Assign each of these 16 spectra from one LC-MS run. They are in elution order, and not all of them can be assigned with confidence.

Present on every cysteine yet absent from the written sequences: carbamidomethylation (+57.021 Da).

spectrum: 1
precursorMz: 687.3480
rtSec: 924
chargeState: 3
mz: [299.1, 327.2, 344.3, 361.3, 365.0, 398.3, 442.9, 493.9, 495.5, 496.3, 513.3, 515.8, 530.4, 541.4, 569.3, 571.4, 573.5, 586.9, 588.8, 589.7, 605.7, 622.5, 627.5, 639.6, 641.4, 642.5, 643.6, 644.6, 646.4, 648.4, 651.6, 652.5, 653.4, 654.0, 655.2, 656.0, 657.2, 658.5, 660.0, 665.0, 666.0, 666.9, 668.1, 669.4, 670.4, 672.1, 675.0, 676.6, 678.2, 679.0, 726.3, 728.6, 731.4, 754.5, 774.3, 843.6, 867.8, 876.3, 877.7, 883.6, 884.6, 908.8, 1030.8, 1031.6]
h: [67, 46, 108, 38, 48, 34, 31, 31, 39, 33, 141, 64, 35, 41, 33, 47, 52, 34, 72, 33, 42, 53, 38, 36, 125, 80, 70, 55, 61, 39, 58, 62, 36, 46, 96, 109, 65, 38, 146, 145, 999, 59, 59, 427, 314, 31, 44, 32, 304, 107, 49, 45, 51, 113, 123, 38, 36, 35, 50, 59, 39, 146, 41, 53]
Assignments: 641.4 is y5, 728.6 is y6 +S, 843.6 is y7 +D, 588.8 is y10^2 +GEM(ox), 327.2 is b3 +RAV, 398.3 is b4 +A, 754.5 is b8, 883.6 is b9 +E, 666.0 is b13^2, 908.8 is b17^2, 513.3 is b5 or y4, 774.3 is b15^2 or y14^2, 884.6 is b9 isotope
Peptide candidates:
- RAVADGALEGEM(ox)DSQLRPK via the M+1 peak: 98%
Chemical formula: C84H143N27O31S | Monoisotopic mass: 2058.0164 Da | Backbone bonds with an ion: 8 of 18 | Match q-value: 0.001 | Source protein: Treble clef zinc finger domain-containing protein (Tb04.2L9.680, Q581T4)

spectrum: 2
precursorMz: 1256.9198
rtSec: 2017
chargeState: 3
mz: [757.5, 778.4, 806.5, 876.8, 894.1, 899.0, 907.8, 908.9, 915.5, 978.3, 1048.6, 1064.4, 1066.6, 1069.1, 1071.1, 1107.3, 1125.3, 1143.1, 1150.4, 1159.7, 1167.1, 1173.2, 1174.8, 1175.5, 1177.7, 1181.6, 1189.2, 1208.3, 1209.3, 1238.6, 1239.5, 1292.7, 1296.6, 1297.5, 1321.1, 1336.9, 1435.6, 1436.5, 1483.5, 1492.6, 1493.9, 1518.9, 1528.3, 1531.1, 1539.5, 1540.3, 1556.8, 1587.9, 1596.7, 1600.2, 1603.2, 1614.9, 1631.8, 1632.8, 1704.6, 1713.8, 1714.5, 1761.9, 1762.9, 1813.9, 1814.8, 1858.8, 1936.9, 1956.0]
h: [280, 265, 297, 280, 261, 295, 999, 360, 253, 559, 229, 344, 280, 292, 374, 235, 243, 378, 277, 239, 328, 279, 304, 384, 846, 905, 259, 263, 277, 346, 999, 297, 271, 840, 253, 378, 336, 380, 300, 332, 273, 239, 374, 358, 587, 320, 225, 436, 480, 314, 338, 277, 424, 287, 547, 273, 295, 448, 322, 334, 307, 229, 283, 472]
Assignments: 806.5 is y7, 1064.4 is y10 +GNS, 1177.7 is y11 +L, 1292.7 is y12 +D, 1631.8 is y15 +SHD, 978.3 is y18^2 +PLL, 1071.1 is y19^2 +W, 1175.5 is y21^2 +HA, 1321.1 is y23^2 +YQ(deam), 1435.6 is y25^2 +TQ, 1492.6 is y26^2 +N, 1528.3 is y27^2 +A, 1596.7 is y28^2 +H, 1713.8 is y30^2 +SF, 1143.1 is y30^3, 1296.6 is b22^2, 1704.6 is b30^2, 1159.7 is y11-H2O, 1936.9 is y18-H2O, 757.5 is a7, 1181.6 is b20^2 or y31^3, 1208.3 is b32^3 or y32-H2O^3, 1239.5 is b21^2 or y22^2, 1632.8 is y15 isotope
Peptide candidates:
- KVDSFHANTQYQ(deam)HAWPLLSHDDLGNSDQSNNTK: 25%
- KVDSFHANTQYQHAWPLLSHDDLGNSDQSN(deam)NTK: 5%
Positional isomers that this scan does not fully resolve.

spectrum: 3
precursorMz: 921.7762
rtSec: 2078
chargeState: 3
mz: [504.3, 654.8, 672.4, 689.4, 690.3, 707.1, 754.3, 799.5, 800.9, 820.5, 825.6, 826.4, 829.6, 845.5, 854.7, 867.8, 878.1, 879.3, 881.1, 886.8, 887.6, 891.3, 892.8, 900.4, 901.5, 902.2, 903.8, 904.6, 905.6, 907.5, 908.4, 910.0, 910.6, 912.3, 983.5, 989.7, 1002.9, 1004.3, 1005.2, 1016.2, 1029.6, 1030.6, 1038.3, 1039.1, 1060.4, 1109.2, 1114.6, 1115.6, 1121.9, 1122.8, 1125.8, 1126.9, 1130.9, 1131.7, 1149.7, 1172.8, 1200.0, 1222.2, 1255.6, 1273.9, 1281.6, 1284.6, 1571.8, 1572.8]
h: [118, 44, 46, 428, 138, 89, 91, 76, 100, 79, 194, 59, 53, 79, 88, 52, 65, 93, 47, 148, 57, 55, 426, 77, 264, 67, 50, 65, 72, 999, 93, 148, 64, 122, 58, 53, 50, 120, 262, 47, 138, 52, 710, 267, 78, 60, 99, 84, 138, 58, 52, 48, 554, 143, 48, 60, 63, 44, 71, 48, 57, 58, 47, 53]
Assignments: 689.4 is y6, 825.6 is y18^2, 892.8 is y27^3, 799.5 is b7, 1114.6 is b10 +VSE, 905.6 is b19^2, 1038.3 is b22^2 +AGD(na), 672.4 is y6-NH3, 1281.6 is b13-H2O, 504.3 is y4 or b4, 1130.9 is b24^2 or y24^2, 690.3 is y6 isotope, 1115.6 is b10 isotope
Peptide candidates:
- SIFRPPTVSEGAGGTPSAPAGDANTPMR plus a sodium ion in place of a proton (+21.982 Da), site not determined: 40%

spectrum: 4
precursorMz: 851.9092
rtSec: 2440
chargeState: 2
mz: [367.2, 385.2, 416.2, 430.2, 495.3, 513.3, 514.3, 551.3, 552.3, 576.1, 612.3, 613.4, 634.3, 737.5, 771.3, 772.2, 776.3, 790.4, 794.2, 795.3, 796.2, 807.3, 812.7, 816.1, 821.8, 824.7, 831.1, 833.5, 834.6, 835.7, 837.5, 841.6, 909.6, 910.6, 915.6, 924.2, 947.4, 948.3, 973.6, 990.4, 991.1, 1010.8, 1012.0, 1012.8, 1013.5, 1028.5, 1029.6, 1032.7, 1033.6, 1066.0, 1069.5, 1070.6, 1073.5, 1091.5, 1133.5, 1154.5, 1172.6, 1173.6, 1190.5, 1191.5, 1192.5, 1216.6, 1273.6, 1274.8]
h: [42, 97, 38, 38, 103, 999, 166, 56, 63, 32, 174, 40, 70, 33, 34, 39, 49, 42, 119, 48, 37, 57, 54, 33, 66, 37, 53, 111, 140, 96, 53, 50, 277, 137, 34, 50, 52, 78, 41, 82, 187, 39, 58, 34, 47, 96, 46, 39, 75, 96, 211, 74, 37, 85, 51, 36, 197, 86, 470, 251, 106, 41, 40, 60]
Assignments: 416.2 is y4, 513.3 is y5 +P, 612.3 is y6 +V, 909.6 is y9 +PTV, 1069.5 is y10 +C, 1216.6 is y11 +F, 1273.6 is y12 +G, 430.2 is b5, 634.3 is b7 +GF, 794.2 is b8 +C, 1091.5 is b11 +PTV, 1190.5 is b12 +V, 495.3 is y5-H2O, 776.3 is b8-H2O, 1073.5 is b11-H2O, 1172.6 is b12-H2O, 514.3 is y5 isotope, 613.4 is y6 isotope, 795.3 is b8 isotope, 910.6 is y9 isotope, 1070.6 is y10 isotope, 1173.6 is b12-H2O isotope, 1191.5 is b12 isotope
Peptide candidates:
- N(deam)GAADGFCPTVVPPTAK: 95%
Chemical formula: C74H115N19O25S | Monoisotopic mass: 1701.8032 Da | Backbone bonds with an ion: 7 of 16 | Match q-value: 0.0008 | Source protein: RNA editing associated helicase 2 (REH2, Q581T1)

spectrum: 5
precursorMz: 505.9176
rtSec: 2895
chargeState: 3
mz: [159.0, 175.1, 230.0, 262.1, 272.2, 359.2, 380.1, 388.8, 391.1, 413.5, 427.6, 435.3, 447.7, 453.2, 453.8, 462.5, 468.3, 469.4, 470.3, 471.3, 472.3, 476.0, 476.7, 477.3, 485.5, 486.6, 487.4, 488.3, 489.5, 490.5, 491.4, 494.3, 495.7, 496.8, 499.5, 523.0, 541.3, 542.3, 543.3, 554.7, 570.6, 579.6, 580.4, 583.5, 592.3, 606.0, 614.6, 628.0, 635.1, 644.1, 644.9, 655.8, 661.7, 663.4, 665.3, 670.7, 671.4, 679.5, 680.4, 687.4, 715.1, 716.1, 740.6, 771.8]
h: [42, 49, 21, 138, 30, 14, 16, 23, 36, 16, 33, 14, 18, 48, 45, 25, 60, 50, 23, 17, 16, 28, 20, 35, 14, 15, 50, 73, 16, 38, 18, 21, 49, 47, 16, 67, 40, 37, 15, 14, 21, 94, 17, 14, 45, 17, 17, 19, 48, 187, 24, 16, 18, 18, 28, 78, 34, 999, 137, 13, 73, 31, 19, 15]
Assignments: nothing assigned
Peptide candidates: unidentified

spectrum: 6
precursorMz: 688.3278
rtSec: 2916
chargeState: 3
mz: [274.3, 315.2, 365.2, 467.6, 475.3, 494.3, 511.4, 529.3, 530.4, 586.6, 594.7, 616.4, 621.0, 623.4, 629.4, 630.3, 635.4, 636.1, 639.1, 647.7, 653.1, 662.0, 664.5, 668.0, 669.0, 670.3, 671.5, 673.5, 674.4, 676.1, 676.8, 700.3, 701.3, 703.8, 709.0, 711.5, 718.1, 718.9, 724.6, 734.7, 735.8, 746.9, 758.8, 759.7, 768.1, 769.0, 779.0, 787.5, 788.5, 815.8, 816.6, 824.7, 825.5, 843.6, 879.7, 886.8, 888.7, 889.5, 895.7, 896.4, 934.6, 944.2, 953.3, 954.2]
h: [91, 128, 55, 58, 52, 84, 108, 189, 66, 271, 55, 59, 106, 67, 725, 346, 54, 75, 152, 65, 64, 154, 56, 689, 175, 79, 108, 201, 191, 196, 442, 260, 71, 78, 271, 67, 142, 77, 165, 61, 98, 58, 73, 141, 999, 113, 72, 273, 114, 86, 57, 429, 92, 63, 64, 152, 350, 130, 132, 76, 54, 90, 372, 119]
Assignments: nothing assigned
Peptide candidates: none found

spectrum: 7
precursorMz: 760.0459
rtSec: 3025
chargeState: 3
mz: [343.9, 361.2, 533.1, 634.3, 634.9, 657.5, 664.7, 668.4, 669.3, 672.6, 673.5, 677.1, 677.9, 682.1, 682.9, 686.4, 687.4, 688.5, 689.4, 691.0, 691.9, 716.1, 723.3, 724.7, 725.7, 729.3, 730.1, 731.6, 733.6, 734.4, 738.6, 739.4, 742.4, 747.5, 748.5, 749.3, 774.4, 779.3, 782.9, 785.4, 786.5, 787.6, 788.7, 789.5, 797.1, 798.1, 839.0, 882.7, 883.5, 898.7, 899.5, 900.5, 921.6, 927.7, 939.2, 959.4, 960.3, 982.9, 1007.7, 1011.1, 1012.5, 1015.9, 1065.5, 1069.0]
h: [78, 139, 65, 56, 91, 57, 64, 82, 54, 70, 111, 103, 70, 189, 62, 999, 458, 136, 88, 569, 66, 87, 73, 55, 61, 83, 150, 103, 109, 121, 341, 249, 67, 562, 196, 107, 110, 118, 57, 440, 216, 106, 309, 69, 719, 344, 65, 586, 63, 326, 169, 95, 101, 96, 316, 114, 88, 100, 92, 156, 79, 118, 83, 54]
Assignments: 361.2 is y2 +WR, 686.4 is y5 +PLD, 343.9 is y5^2, 785.4 is y6 +V, 898.7 is y7 +L, 1065.5 is b13, 634.3 is b15^2 +SN(deam), 691.0 is b16^2 +L, 747.5 is b17^2 +L, 797.1 is b18^2 +V, 959.4 is b21^2 +PLD, 668.4 is y5-H2O, 738.6 is b17-H2O^2, 687.4 is y5 isotope, 786.5 is y6 isotope, 899.5 is y7 isotope
Peptide candidates:
- VSSHPAGGGNGGSSN(deam)LLVPLDWR: 45%
- VSSHPAGGGN(deam)GGSSNLLVPLDWR: 40%
Positional isomers that this scan does not fully resolve.
Source protein: 50S ribosomal protein L2, putative (Tb05.27M3.500, Q57Z57)

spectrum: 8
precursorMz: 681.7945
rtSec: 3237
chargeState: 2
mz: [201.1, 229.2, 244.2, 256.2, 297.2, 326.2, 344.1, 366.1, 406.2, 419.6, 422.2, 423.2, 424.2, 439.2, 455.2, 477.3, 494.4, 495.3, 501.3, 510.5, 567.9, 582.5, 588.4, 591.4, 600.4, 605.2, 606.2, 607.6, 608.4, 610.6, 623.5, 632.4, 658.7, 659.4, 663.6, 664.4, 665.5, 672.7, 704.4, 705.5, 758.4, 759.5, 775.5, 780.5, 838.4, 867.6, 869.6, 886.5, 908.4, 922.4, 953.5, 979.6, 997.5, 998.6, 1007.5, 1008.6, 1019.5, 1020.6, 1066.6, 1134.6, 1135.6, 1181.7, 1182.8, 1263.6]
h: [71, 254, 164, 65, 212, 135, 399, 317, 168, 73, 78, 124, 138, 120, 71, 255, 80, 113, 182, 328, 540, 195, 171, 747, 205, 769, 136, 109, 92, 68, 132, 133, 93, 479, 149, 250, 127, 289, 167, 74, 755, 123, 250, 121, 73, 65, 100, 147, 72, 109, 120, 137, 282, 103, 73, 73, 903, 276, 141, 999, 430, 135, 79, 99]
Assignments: nothing assigned
Peptide candidates: none found

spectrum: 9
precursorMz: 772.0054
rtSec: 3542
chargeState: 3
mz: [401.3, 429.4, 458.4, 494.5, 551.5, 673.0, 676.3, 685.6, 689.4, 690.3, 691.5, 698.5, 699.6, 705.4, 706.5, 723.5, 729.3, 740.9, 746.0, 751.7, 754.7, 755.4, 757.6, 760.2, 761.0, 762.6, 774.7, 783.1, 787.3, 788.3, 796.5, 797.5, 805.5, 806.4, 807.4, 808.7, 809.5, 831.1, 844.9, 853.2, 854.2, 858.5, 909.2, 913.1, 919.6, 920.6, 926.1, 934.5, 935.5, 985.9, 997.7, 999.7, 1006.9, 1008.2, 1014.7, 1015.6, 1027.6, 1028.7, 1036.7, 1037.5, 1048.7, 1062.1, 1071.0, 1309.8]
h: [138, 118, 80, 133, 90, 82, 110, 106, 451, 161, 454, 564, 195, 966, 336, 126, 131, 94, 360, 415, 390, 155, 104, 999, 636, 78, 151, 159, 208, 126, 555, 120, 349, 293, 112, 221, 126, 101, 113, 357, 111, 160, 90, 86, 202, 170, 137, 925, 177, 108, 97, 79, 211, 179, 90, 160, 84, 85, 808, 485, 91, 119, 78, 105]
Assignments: 705.4 is y6, 919.6 is y8 +LT, 1048.7 is y9 +E, 1309.8 is y11 +NF, 760.2 is y13^2 +GD(ca), 853.2 is y15^2 +NA, 934.5 is y16^2 +Y, 1036.7 is y18^2 +GF, 698.5 is b12^2, 754.7 is b13^2 +L, 805.5 is b14^2 +T, 689.4 is b12-H2O^2, 746.0 is b13-H2O^2, 706.5 is y6 isotope
Peptide candidates:
- EIGFYNAGDNFELTPQAAYR with a calcium ion in place of two protons (+37.947 Da); the site is not settled: 90%
Source protein: Mitochondrial RNA binding complex 1 subunit (Tb10.70.7960, Q38CK0)

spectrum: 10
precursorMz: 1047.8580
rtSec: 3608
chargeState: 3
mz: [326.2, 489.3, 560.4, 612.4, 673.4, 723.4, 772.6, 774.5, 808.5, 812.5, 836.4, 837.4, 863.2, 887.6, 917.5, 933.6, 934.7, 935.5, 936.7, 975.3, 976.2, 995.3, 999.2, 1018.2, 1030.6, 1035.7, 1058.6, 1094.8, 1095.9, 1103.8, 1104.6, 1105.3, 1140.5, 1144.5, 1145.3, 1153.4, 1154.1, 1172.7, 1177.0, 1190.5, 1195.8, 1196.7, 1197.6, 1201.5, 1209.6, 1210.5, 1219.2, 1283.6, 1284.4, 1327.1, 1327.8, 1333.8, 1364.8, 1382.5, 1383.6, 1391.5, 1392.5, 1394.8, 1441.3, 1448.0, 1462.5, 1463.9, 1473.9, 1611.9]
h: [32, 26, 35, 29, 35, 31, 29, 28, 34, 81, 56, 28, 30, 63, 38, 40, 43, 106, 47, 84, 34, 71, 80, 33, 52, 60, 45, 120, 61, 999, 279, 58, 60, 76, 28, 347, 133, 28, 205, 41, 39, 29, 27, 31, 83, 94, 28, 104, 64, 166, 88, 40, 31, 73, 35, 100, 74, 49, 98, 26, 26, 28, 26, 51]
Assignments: 612.4 is y5, 812.5 is y7 +SL, 1058.6 is y9 +FV, 1195.8 is y10 +H, 1103.8 is y19^2, 1153.4 is y20^2 +V, 1210.5 is y21^2 +I, 1283.6 is y22^2 +F, 1327.1 is y23^2 +S, 1391.5 is y24^2 +E, 1441.3 is y25^2 +V, 489.3 is b4, 723.4 is b6 +SF, 836.4 is b7 +I, 935.5 is b8 +V, 917.5 is b8-H2O, 837.4 is b7 isotope, 936.7 is b8 isotope, 1196.7 is y10 isotope
Peptide candidates:
- YPVESFIVPQDDN(deam)LSLQHFVSLHQEAK: 45%
- YPVESFIVPQ(deam)DDNLSLQHFVSLHQEAK: 25%
- YPVESFIVPQDDNLSLQ(deam)HFVSLHQEAK: 15%
Positional isomers that this scan does not fully resolve.
Source protein: EngB-type G domain-containing protein (Tb11.01.8760, Q380Y8)

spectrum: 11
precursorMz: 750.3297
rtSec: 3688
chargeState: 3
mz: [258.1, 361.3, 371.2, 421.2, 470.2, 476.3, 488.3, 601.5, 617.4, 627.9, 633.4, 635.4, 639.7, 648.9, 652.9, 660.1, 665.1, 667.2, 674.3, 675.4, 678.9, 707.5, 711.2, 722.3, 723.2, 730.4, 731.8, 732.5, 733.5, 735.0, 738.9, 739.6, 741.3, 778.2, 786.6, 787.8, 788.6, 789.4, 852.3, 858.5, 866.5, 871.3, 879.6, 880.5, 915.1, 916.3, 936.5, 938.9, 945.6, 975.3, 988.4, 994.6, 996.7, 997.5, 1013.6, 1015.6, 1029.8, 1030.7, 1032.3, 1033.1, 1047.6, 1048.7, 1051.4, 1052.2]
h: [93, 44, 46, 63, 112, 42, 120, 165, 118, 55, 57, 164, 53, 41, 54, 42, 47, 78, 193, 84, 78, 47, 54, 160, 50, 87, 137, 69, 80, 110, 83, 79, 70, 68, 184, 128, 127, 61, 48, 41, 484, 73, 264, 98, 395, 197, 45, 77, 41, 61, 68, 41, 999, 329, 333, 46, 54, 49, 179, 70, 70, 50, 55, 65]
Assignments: nothing assigned
Peptide candidates: no peptide assigned

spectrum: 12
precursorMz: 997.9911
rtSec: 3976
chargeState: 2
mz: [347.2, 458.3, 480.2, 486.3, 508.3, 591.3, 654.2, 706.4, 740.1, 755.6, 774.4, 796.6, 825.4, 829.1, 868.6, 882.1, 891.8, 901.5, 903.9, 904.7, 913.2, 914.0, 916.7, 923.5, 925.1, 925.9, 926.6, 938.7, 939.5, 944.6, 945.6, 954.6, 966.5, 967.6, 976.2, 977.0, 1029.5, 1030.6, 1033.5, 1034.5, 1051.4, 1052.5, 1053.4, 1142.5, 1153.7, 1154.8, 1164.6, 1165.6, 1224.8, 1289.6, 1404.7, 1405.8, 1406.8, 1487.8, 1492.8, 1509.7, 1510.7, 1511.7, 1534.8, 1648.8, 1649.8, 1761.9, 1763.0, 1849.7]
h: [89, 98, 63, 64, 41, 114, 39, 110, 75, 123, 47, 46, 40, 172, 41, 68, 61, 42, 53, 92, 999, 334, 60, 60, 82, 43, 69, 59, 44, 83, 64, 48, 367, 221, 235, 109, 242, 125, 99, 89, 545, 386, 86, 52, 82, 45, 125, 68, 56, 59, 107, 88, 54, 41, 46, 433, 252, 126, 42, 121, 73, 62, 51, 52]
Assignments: 347.2 is y3 +LSK, 591.3 is y5 +ED, 706.4 is y6 +D, 954.6 is y8 +PE(na), 1051.4 is y9 +P, 1164.6 is y10 +I, 1509.7 is y13 +PTF, 755.6 is y13^2, 829.1 is y14^2 +F, 913.2 is y16^2 +PA, 486.3 is b5, 944.6 is b9, 1289.6 is b12 +PPE(na), 1404.7 is b13 +D, 1648.8 is b15 +ED, 1761.9 is b16 +L, 1033.5 is y9-H2O, 1492.8 is y13-NH3, 926.6 is b9-H2O, 458.3 is a5, 945.6 is b9 isotope, 1052.5 is y9 isotope, 1165.6 is y10 isotope, 1405.8 is b13 isotope, 1510.7 is y13 isotope, 1649.8 is b15 isotope, 1763.0 is b16 isotope
Peptide candidates:
- GLPAFPTFIPPEDEDLSK and a sodium ion in place of a proton (+21.982 Da), position not fixed by the fragments: 90%
Source protein: Large ribosomal subunit protein uL3m (Tb03.5L5.850, Q580R4)

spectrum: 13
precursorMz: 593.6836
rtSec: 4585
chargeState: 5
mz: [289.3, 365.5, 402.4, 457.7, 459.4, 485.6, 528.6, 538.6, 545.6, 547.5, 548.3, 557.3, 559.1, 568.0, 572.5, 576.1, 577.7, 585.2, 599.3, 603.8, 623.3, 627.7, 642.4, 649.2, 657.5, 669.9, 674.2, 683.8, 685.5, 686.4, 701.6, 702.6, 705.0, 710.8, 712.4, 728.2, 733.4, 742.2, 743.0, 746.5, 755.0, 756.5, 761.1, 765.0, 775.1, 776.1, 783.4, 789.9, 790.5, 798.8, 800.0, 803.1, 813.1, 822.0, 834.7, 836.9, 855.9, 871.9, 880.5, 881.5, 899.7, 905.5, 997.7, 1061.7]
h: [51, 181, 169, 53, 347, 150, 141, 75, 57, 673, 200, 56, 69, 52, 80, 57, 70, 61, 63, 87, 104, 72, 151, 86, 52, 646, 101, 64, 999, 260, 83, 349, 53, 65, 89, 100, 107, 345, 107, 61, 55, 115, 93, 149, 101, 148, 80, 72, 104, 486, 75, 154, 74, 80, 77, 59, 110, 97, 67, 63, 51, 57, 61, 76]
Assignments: 289.3 is y2 +NR, 402.4 is y3 +I, 459.4 is y4 +G, 572.5 is y5 +L, 701.6 is y6 +E, 547.5 is y10^2, 603.8 is y11^2 +L, 685.5 is y12^2 +Y, 756.5 is y18^3, 775.1 is y19^3 +G, 855.9 is y21^3 +EL, 642.4 is b6, 649.2 is b11^2, 798.8 is b13^2 +WL, 742.2 is y13^2 or b12^2
Peptide candidates:
- TGIQELGHNWCWLYLPGAEELGINR, carrying a potassium ion in place of a proton (+37.956 Da) at an undetermined site: 90%
Source protein: Uncharacterized protein (Tb06.4F7.230, Q586A6)

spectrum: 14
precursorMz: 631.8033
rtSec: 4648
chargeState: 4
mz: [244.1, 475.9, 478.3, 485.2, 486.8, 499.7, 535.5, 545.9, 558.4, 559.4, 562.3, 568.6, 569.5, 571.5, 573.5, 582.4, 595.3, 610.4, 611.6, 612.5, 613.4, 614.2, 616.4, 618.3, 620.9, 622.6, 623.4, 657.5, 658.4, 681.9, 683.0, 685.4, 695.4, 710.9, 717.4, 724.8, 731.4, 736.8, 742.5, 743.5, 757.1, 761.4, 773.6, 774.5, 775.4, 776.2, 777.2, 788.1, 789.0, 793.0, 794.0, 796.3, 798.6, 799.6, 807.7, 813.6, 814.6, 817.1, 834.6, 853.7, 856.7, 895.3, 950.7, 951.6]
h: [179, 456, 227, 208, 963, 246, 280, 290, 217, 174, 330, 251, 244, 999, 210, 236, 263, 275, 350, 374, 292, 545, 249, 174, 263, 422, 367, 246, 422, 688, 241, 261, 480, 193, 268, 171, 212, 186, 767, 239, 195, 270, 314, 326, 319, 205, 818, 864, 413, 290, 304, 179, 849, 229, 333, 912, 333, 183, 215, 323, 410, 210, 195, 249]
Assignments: 244.1 is y2 +PK, 742.5 is y7, 813.6 is y8 +A, 950.7 is y9 +H, 475.9 is y9^2, 695.4 is y13^2, 777.2 is y14^2 +Y, 853.7 is y15^2 +D(k), 612.5 is y16^3 +E, 798.6 is y21^3, 681.9 is b11^2, 731.4 is b12^2 +V, 788.1 is b13^2 +L, 856.7 is b14^2 +H, 743.5 is y7 isotope, 814.6 is y8 isotope
Peptide candidates:
- MGEFQPEDYINVLHALNTLGPK and a potassium ion in place of a proton (+37.956 Da), position not fixed by the fragments: 40%

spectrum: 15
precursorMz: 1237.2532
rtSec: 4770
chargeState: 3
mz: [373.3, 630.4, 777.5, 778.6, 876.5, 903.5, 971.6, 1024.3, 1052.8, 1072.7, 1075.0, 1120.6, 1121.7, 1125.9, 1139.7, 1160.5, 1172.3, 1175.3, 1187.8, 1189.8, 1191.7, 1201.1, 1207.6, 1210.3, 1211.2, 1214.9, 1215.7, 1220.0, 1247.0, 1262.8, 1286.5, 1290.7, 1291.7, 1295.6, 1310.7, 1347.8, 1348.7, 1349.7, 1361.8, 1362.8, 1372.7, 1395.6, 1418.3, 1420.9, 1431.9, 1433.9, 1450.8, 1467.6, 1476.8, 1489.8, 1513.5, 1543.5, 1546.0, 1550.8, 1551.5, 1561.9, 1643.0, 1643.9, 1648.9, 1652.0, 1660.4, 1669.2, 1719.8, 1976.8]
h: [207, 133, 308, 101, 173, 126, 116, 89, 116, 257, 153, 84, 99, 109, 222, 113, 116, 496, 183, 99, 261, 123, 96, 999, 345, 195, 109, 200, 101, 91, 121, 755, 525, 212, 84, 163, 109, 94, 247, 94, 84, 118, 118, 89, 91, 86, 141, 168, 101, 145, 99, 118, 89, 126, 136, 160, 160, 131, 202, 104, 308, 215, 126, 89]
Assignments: 373.3 is y3 +TPR, 630.4 is y6 +ASV, 777.5 is y7 +F, 876.5 is y8 +V, 1072.7 is y10 +PV, 1187.8 is y11 +D, 1431.9 is y13 +DE, 1075.0 is y20^2, 1139.7 is y21^2 +E, 1175.3 is y22^2 +A, 1210.3 is y23^2 +A, 1295.6 is y25^2 +AV, 1120.6 is b11, 1191.7 is b12 +A, 1290.7 is b13 +V, 1361.8 is b14 +A, 1561.9 is b16 +AE, 1648.9 is b17 +S, 1467.6 is b29^2, 1719.8 is b34^2, 1310.7 is b26-H2O^2, 1660.4 is b33-H2O^2, 778.6 is y7 isotope, 1291.7 is b13 isotope, 1362.8 is b14 isotope
Peptide candidates:
- ALDGYTAEEVAAVAAESGSLQ(deam)DEDEDPVVFASVTPR: 80%

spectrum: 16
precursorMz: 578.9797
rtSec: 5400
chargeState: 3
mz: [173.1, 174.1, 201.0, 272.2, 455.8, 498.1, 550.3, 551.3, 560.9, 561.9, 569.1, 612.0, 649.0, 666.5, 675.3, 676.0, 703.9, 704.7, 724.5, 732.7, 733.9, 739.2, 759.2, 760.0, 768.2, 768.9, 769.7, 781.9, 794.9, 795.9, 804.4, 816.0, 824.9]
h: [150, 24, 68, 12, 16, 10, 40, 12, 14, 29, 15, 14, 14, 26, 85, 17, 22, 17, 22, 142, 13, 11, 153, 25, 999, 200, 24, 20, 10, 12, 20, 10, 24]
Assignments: 732.7 is y11^2, 768.2 is y12^2 +A, 824.9 is y13^2 +L, 550.3 is y13^3, 201.0 is b2 +SL, 666.5 is b6, 759.2 is y12-H2O^2, 173.1 is a2
Peptide candidates:
- SLADLQHIWFLLLK and a calcium ion in place of two protons (+37.947 Da), position not fixed by the fragments: 40%

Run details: The sample comes from Trypanosoma brucei brucei TREU927. Reduction (TCEP), alkylation (iodoacetamide), Lys-C and trypsin digestion, Sep-Pak tC18 cleanup; LC-MS/MS on LTQ Orbitrap Elite, 120,000 resolution MS1, ion trap fragmentation. Conditions of this sample: strain: TREU927; material: affinity-purified mitoribosomal small subunit assembly intermediate. Digestion was done with trypsin. Source instrument: LTQ Orbitrap Elite. Low-resolution MS/MS; allow 0.5 m/z on fragment masses.